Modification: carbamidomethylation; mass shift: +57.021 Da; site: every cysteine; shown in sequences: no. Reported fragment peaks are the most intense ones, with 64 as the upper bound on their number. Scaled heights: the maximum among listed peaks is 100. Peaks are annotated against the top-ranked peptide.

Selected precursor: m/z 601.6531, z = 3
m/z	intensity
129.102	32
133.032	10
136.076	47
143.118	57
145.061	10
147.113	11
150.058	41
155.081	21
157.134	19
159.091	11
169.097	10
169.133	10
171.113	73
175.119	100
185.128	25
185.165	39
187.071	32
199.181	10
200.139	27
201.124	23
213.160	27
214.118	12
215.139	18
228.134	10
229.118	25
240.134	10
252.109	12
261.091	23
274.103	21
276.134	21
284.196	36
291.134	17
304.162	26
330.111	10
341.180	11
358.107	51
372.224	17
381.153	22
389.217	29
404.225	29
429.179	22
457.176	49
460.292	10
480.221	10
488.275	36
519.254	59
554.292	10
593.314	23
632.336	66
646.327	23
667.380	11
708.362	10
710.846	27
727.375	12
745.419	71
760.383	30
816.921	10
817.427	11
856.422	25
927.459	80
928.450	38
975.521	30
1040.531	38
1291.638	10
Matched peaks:
m/z 175.119: y1 +R
m/z 304.162: y2 +E
m/z 727.375: y5 +FYL
m/z 856.422: y6 +E
m/z 927.459: y7 +A
m/z 1040.531: y8 +I
m/z 1291.638: y11 +GGH
m/z 646.327: y11(2+)
m/z 710.846: y12(2+) +E
m/z 760.383: y13(2+) +V
m/z 816.921: y14(2+) +L
m/z 171.113: b2 +VA
m/z 284.196: b3 +L
m/z 143.118: a2
m/z 252.109: internal-GGH
m/z 381.153: internal-EGGH
m/z 136.076: imm Y
m/z 817.427: y14(2+) iso1
Peptide call: VALVEGGHIAEFYLER 0.99
Modified residues: none | Elemental formula: C83H127N21O24 | Monoisotopic mass: 1801.9363 Da | Precursor mass error: +0.7 ppm | Share of listed intensity explained: 37% | Cleavages seen: 10 of 15 | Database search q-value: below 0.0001 | Stretches of unproven order: V1-A2, G6-H8, F12-L14

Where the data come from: The sample was obtained from Myxococcus xanthus DK 1622. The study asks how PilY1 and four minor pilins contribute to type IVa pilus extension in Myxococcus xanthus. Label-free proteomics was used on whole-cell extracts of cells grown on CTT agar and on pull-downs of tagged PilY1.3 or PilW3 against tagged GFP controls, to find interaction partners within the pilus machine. Recorded for this sample: strain: DK1622 derivative. The digest was prepared with trypsin. Acquisition was done on Q Exactive.